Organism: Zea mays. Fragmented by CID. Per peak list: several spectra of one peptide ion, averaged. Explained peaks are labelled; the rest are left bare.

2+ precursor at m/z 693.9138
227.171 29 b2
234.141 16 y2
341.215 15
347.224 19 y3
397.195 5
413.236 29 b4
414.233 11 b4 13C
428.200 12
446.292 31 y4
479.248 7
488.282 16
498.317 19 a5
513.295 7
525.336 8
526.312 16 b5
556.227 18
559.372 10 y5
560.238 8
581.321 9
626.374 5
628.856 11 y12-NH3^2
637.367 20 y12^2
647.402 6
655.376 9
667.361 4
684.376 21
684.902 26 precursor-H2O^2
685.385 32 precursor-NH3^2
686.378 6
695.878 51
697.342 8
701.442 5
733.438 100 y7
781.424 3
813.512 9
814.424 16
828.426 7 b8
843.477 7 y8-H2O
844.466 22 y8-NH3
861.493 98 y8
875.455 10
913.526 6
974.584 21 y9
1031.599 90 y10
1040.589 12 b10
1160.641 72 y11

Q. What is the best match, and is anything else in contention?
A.
1. LLEGLQSSLVISK, near certain